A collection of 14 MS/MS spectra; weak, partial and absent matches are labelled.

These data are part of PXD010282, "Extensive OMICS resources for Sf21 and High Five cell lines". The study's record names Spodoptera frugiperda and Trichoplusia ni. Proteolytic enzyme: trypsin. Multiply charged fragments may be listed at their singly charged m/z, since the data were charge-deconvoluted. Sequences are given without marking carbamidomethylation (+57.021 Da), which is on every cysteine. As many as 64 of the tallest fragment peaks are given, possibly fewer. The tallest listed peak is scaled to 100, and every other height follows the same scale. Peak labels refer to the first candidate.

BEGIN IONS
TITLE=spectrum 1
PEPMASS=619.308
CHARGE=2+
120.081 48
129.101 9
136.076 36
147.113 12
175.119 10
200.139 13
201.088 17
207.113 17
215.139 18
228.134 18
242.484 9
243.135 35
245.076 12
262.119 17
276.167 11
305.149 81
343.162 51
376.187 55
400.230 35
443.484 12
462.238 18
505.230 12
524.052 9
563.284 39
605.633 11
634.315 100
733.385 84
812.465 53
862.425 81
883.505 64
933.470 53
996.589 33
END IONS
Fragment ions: immonium Y = 136.076; y1 = 175.119; internal AE = 201.088; y2 = 276.167; b2 = 305.149; b3 = 376.187; y4 = 462.238; b4 = 505.230; y5 = 563.284; y6 = 634.315; y7 = 733.385; y8 = 862.425; y9 = 933.470
Candidate: (+27.99)-YLAEVATGETR
Chance of being right: 90%

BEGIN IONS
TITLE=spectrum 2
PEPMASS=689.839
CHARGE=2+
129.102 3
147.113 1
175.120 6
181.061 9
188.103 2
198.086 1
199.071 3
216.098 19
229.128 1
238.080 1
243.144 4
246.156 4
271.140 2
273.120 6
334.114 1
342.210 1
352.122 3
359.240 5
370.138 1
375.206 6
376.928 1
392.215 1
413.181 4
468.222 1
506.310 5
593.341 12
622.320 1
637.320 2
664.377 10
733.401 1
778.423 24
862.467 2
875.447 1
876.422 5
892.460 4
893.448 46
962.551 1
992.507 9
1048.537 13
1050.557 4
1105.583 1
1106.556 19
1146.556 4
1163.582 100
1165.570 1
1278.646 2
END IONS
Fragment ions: y1 = 175.120; a2 = 188.103; b2-H2O = 198.086; b2-NH3 = 199.071; b2 = 216.098; y2-NH3 = 229.128; y2 = 246.156; internal GGGV = 271.140; b3 = 273.120; y3-NH3 = 342.210; y3 = 359.240; b5-NH3 = 370.138; b6-H2O = 468.222; y4 = 506.310; y5 = 593.341; y13-H2O^2 = 637.320; y6 = 664.377; y7 = 778.423; y8-H2O = 875.447; y8-NH3 = 876.422; y8 = 893.448; y9 = 992.507; y11 = 1106.556; y12-NH3 = 1146.556; y12 = 1163.582
Candidate: SQGGGVN(+0.98)NASFLAR
Chance of being right: 98%
Protein: Mitochondrial-processing peptidase subunit beta (LOC113496365, A0A7E5VSV6) | Position in protein: 303-316 | Protein's organism: Trichoplusia ni

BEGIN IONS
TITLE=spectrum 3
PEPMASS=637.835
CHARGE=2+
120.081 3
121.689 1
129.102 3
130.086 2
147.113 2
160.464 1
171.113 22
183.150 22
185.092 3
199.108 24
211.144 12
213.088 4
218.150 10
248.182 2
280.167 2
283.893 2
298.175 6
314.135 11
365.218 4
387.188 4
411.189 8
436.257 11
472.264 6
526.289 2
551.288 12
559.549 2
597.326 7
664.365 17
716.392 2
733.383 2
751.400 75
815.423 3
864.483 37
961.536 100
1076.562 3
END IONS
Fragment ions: immonium F = 120.081; y1-H2O = 129.102; y1-NH3 = 130.086; y1 = 147.113; a2 = 171.113; internal PL-CO = 183.150; internal DP-CO = 185.092; b2 = 199.108; internal PL = 211.144; internal DP = 213.088; y2 = 218.150; internal PLS-H2O = 280.167; internal PLS = 298.175; b3 = 314.135; y3 = 365.218; internal SLDA = 387.188; b4 = 411.189; y4 = 436.257; y9-H2O^2 = 472.264; internal PLSLD = 526.289; y5 = 551.288; internal PLSLDA = 597.326; y6 = 664.365; y7-H2O = 733.383; y7 = 751.400; y8 = 864.483; y9 = 961.536; y10 = 1076.562
Candidate: (+27.99)-GIDPLSLDAFAK
Chance of being right: 85%
Runners-up: another sequence or form, probability 15%

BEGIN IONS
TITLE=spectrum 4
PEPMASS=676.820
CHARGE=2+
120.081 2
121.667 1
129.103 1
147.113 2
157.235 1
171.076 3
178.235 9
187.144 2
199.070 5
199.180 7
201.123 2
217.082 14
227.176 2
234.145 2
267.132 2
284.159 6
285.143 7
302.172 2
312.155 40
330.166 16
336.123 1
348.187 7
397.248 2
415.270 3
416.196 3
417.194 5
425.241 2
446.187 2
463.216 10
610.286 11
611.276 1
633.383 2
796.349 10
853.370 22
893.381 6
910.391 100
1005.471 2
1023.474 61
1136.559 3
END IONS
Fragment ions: immonium F = 120.081; y1-H2O = 129.103; y1 = 147.113; b2-H2O = 199.070; internal IL-CO = 199.180; b2 = 217.082; internal IL = 227.176; y2 = 234.145; a3 = 302.172; b3-H2O = 312.155; b3 = 330.166; y3 = 348.187; b4-H2O = 425.241; y4-NH3 = 446.187; y4 = 463.216; y5 = 610.286; y7 = 796.349; y8 = 853.370; y9 = 910.391; y10 = 1023.474; y11 = 1136.559
Candidate: N(+0.98)TILGGGEFDNSK
Chance of being right: 98%
Protein: Multifunctional fusion protein (LOC113493698, A0A7E5VGP8) | Position in protein: 415-427 | Protein's organism: Trichoplusia ni

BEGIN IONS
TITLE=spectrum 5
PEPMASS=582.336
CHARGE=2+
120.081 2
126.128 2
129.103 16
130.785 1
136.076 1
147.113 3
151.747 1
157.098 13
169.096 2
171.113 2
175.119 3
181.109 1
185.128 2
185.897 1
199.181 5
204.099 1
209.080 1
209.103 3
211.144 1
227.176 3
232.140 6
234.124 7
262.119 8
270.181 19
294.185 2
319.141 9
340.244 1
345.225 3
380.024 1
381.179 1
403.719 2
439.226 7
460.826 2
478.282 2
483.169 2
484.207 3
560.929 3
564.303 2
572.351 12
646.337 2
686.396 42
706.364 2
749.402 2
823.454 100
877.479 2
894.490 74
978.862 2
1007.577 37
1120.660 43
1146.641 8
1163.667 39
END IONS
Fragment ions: a1 = 129.103; b1 = 157.098; internal IG = 171.113; y1 = 175.119; internal AH-CO = 181.109; internal LA = 185.128; internal LI-CO = 199.181; internal AH = 209.103; internal LI = 227.176; y2 = 232.140; b2 = 270.181; y3 = 345.225; y7-NH3^2 = 403.719; b4 = 478.282; y5 = 572.351; y6 = 686.396; b6 = 706.364; y7 = 823.454; y8 = 894.490; y9 = 1007.577; p = 1163.667
Candidate: (+43.01)-ILAHNNLIGR
Chance of being right: 85%
Runners-up: another sequence or form, probability 15%

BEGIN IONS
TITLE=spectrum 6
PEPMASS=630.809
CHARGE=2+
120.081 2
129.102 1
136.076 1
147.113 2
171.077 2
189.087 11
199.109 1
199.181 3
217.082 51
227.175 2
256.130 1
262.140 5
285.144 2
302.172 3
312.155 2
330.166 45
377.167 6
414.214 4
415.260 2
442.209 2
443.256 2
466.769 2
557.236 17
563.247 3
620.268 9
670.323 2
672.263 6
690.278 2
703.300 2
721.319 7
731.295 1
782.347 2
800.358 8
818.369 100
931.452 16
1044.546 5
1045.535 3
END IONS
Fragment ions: y1-H2O = 129.102; y1 = 147.113; a2 = 189.087; internal PT = 199.109; internal LL-CO = 199.181; b2 = 217.082; internal LL = 227.175; internal PTG = 256.130; y2 = 262.140; a3 = 302.172; b3-H2O = 312.155; b3 = 330.166; y3 = 377.167; internal PTGW = 442.209; b4 = 443.256; internal PTGWN(+0.98) = 557.236; y4 = 563.247; y5 = 620.268; internal PTGWN(+0.98)D = 672.263; y6-H2O = 703.300; y6 = 721.319; y7-H2O = 800.358; y7 = 818.369; y8 = 931.452; y9 = 1044.546
Candidate: SELLPTGWN(+0.98)DK
Chance of being right: 99%

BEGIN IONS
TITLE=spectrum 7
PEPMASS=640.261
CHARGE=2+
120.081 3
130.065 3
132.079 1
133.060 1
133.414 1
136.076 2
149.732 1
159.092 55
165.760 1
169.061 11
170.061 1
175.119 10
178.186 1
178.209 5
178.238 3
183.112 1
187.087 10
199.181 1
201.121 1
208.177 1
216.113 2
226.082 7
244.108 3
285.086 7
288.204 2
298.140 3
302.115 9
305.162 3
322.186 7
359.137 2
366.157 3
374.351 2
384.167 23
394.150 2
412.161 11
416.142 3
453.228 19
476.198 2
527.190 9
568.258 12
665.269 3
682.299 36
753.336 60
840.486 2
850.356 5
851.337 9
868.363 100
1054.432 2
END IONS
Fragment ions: immonium F = 120.081; immonium W = 159.092; b2 = 169.061; y1 = 175.119; internal GW-CO = 216.113; b3 = 226.082; internal GW = 244.108; internal WD = 302.115; y2-NH3 = 305.162; y2 = 322.186; internal GWD = 359.137; a4 = 384.167; b4-H2O = 394.150; b4 = 412.161; internal DAND = 416.142; y3 = 453.228; b5 = 527.190; y4 = 568.258; y5-NH3 = 665.269; y5 = 682.299; y6 = 753.336; y7-H2O = 850.356; y7-NH3 = 851.337; y7 = 868.363
Candidate: AN(-17.03)GWDANDMFR
Chance of being right: 70%
Runners-up: another sequence or form, probability 30%

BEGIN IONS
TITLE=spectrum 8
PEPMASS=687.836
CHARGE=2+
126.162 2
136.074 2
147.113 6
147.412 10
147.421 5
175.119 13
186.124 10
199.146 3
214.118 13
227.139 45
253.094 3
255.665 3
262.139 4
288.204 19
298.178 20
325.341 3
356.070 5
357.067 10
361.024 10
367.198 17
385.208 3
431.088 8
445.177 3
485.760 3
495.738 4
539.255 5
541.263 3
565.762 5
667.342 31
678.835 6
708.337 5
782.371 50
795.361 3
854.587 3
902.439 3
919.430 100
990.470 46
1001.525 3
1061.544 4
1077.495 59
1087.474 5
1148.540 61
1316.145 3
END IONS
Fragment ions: immonium Y = 136.074; y1 = 175.119; a2 = 199.146; b2 = 227.139; internal HD = 253.094; y2 = 288.204; b3 = 298.178; b4-H2O = 367.198; b4 = 385.208; y8^2 = 495.738; y9^2 = 539.255; y10-H2O^2 = 565.762; y5 = 667.342; p-H2O^2 = 678.835; b7 = 708.337; y6 = 782.371; b8 = 795.361; y7 = 919.430; y8 = 990.470; y9 = 1077.495; b10 = 1087.474; y10 = 1148.540
Candidate: (+27.99)-VVASAHDSYELR
Chance of being right: 85%
Runners-up: another sequence or form, probability 15%

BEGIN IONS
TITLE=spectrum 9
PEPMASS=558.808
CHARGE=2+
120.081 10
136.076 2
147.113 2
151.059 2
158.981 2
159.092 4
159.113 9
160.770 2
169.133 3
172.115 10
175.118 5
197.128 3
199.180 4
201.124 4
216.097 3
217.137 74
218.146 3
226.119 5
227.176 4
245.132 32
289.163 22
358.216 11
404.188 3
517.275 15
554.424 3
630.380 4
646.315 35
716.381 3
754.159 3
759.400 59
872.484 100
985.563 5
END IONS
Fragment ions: y1 = 175.118; internal IL-CO = 199.180; a2 = 217.137; internal IL = 227.176; b2 = 245.132; y2 = 289.163; b3 = 358.216; y3 = 404.188; y4 = 517.275; y5 = 646.315; y6 = 759.400; y7 = 872.484; y8 = 985.563
Candidate: MILLEIN(+0.98)NR
Chance of being right: 95%

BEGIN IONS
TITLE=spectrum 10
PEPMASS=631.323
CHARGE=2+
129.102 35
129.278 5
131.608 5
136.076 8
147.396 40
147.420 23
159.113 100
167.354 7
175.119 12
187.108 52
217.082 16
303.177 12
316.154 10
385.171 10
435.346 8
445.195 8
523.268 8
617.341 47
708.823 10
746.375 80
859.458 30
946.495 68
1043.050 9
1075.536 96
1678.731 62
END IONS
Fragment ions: a2 = 159.113; y1 = 175.119; b2 = 187.108; internal ES = 217.082; y2 = 303.177; b3 = 316.154; b4-H2O = 385.171; y5 = 617.341; y6 = 746.375; y7 = 859.458; y8 = 946.495; y9 = 1075.536
Candidate: SVESLQ(+0.98)TNVQR
Chance of being right: 95%
Protein: 60S ribosomal protein L13 (LOC113497028, A0A7E5VV98) | Position in protein: 105-115 | Protein's organism: Trichoplusia ni

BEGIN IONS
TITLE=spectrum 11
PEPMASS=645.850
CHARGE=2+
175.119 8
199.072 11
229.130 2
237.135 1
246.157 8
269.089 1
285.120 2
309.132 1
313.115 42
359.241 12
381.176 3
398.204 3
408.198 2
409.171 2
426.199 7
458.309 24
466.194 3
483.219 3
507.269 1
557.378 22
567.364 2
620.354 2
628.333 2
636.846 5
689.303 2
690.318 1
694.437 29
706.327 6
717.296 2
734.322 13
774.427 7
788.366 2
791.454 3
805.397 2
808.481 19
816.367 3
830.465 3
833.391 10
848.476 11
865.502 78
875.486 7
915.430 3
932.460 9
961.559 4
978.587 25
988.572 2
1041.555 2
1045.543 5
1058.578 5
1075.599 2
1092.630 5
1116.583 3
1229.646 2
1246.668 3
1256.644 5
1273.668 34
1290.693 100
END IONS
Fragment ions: y1 = 175.119; b2 = 199.072; y2-NH3 = 229.130; internal HV = 237.135; y2 = 246.157; a3 = 285.120; internal GNH = 309.132; b3 = 313.115; y3 = 359.241; a4 = 398.204; b8-H2O^2 = 408.198; b4-NH3 = 409.171; b4 = 426.199; y4 = 458.309; b5-NH3 = 466.194; b5 = 483.219; y5 = 557.378; p-H2O^2 = 636.846; y6 = 694.437; a7 = 706.327; b7-NH3 = 717.296; b7 = 734.322; y7-NH3 = 791.454; a8 = 805.397; y7 = 808.481; b8-NH3 = 816.367; b8 = 833.391; y8-NH3 = 848.476; y8 = 865.502; b9-NH3 = 915.430; b9 = 932.460; y9-NH3 = 961.559; y9 = 978.587; b10 = 1045.543; y10-NH3 = 1075.599; y10 = 1092.630; b11 = 1116.583; p = 1290.693
Candidate: TN(-17.03)NLGNHVVIAR
Chance of being right: 65%
Runners-up: TNN(-17.03)LGNHVVIAR, probability 5%; another sequence or form, probability 30%
The peaks do not settle the modification site.

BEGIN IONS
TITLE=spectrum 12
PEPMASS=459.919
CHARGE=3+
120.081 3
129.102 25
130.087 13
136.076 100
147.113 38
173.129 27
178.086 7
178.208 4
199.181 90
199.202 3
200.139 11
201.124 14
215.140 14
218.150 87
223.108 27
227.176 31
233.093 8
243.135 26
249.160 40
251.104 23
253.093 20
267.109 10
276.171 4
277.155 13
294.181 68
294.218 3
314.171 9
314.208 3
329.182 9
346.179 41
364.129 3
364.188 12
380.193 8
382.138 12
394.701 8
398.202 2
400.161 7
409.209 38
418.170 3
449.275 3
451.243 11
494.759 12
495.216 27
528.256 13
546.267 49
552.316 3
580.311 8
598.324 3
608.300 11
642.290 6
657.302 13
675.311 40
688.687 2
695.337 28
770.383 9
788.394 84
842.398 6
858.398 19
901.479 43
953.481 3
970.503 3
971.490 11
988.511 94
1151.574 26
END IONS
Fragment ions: immonium F = 120.081; y1-H2O = 129.102; y1-NH3 = 130.087; immonium Y = 136.076; y1 = 147.113; internal SI-CO = 173.129; a2 = 199.181; internal SI = 201.124; internal LE-CO = 215.140; internal YS-CO = 223.108; b2 = 227.176; internal YS-H2O = 233.093; internal LE = 243.135; internal YS = 251.104; internal HN(+0.98) = 253.093; internal EH = 267.109; y2-H2O = 276.171; y2-NH3 = 277.155; y2 = 294.181; internal SIL = 314.208; internal LYS-H2O = 346.179; internal EHN(+0.98)-H2O = 364.129; internal LYS = 364.188; internal LEH = 380.193; internal EHN(+0.98) = 382.138; y6^2 = 394.701; internal HN(+0.98)F = 400.161; y3 = 409.209; y7^2 = 451.243; y8^2 = 494.759; y4-H2O = 528.256; y4 = 546.267; y5-H2O = 657.302; y5 = 675.311; y6-H2O = 770.383; y6 = 788.394; y7 = 901.479; y8-H2O = 970.503; y8-NH3 = 971.490; y8 = 988.511; y9 = 1151.574
Candidate: ILYSILEHN(+0.98)FK
Chance of being right: 99%
Protein: Glycine--tRNA ligase (LOC113494610, A0A7E5VKI3) | Position in protein: 580-590 | Protein's organism: Trichoplusia ni

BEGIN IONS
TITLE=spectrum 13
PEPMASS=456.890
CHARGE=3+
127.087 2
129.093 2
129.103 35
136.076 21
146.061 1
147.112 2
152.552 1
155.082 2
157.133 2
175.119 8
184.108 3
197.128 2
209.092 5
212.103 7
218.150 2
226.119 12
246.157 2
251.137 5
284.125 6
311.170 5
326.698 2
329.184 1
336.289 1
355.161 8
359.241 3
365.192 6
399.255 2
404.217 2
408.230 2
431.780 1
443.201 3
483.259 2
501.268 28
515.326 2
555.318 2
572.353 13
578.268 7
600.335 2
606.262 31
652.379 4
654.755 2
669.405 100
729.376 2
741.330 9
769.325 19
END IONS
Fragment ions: y1-H2O = 129.103; immonium Y = 136.076; y1 = 147.112; y2 = 218.150; y5^2 = 251.137; internal PGE = 284.125; y3-H2O = 329.184; internal PGEA = 355.161; y4 = 404.217; b4 = 443.201; y5-H2O = 483.259; y5 = 501.268; a5 = 578.268; y6 = 600.335; b5 = 606.262; a6 = 741.330; b6 = 769.325
Candidate: N(+0.98)RGNYYVPGEAK
Chance of being right: 70%
Runners-up: NRGN(+0.98)YYVPGEAK, probability 30%
The peaks do not settle the modification site.

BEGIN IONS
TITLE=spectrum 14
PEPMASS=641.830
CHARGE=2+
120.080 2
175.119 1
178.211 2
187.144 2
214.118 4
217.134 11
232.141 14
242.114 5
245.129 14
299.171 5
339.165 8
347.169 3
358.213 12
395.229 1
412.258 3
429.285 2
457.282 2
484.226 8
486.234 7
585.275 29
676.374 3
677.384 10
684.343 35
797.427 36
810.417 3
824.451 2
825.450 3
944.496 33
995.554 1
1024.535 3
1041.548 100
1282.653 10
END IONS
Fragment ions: immonium F = 120.080; y1 = 175.119; a2 = 214.118; internal PF-CO = 217.134; y2 = 232.141; b2 = 242.114; internal PF = 245.129; b3 = 339.165; y3 = 347.169; internal PFL = 358.213; internal VPFL = 457.282; y4 = 484.226; b4 = 486.234; y5 = 585.275; y6 = 684.343; y7 = 797.427; y8 = 944.496; y9 = 1041.548; p = 1282.653
Candidate: (+27.99)-NVPFLVTHDGR
Chance of being right: 85%
Runners-up: another sequence or form, probability 15%